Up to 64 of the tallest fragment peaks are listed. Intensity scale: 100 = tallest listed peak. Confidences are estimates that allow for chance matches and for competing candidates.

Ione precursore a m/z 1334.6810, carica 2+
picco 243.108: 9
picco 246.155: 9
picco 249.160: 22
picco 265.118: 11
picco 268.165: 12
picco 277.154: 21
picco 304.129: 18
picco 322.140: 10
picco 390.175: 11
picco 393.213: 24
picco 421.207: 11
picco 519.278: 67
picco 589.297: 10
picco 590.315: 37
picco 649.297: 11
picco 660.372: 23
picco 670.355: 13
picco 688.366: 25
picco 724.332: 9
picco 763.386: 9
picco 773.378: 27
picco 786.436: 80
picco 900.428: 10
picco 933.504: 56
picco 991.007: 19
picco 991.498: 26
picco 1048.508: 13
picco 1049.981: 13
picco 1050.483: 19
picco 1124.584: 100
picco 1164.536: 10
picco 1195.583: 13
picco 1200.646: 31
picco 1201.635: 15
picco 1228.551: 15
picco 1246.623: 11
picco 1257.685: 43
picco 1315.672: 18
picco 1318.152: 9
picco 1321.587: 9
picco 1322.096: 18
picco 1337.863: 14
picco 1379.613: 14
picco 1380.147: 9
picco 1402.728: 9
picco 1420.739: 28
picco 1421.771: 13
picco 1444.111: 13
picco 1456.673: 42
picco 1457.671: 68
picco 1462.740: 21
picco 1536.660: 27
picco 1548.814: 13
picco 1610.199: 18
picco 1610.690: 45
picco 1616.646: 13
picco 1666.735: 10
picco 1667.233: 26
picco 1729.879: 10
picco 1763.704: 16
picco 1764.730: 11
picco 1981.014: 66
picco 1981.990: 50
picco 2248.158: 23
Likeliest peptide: YTGVPGLPSTFQYGPAVFPVAPTSSK
Certainty: high
Runners-up: none
Chemical formula: C126H186N28O36 | Error: -4.1 ppm | Explained intensity: 47% | Cleavages seen: 11 of 25 | Source protein: Ubiquitin-associated protein 2-like (UBAP2L, Q14157) | Residues: 914-939 | Species: Homo sapiens | Measured neutral mass: 2667.347 Da
Fragment ions:
picco 243.108: 9 [none]
picco 246.155: 9 [none]
picco 249.160: 22 [none]
picco 265.118: 11 [b(2)]
picco 268.165: 12 [int. PGL]
picco 277.154: 21 [none]
picco 304.129: 18 [b(3)-H2O]
picco 322.140: 10 [b(3)]
picco 390.175: 11 [none]
picco 393.213: 24 [a(4)]
picco 421.207: 11 [b(4)]
picco 519.278: 67 [y(5)]
picco 589.297: 10 [none]
picco 590.315: 37 [y(6)]
picco 649.297: 11 [none]
picco 660.372: 23 [a(7)]
picco 670.355: 13 [b(7)-H2O]
picco 688.366: 25 [b(7)]
picco 724.332: 9 [int. PSTFQY]
picco 763.386: 9 [none]
picco 773.378: 27 [none]
picco 786.436: 80 [y(8)]
picco 900.428: 10 [none]
picco 933.504: 56 [y(9)]
picco 991.007: 19 [y(19)^2]
picco 991.498: 26 [none]
picco 1048.508: 13 [none]
picco 1049.981: 13 [none]
picco 1050.483: 19 [none]
picco 1124.584: 100 [y(22)^2]
picco 1164.536: 10 [none]
picco 1195.583: 13 [none]
picco 1200.646: 31 [none]
picco 1201.635: 15 [none]
picco 1228.551: 15 [none]
picco 1246.623: 11 [none]
picco 1257.685: 43 [y(13)]
picco 1315.672: 18 [none]
picco 1318.152: 9 [none]
picco 1321.587: 9 [none]
picco 1322.096: 18 [none]
picco 1337.863: 14 [none]
picco 1379.613: 14 [none]
picco 1380.147: 9 [none]
picco 1402.728: 9 [y(14)-H2O]
picco 1420.739: 28 [y(14)]
picco 1421.771: 13 [none]
picco 1444.111: 13 [none]
picco 1456.673: 42 [none]
picco 1457.671: 68 [none]
picco 1462.740: 21 [none]
picco 1536.660: 27 [none]
picco 1548.814: 13 [y(15)]
picco 1610.199: 18 [none]
picco 1610.690: 45 [none]
picco 1616.646: 13 [none]
picco 1666.735: 10 [none]
picco 1667.233: 26 [none]
picco 1729.879: 10 [none]
picco 1763.704: 16 [none]
picco 1764.730: 11 [none]
picco 1981.014: 66 [y(19)]
picco 1981.990: 50 [none]
picco 2248.158: 23 [y(22)]

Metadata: The sample was obtained from Homo sapiens. Conditions of this sample: run type: fraction series; material: cell lysate tryptic digest; method: 2D SCX-RP UHPLC-MS/MS, long gradients; fraction: SCX 50 mM salt step. Fragmentation type: HCD.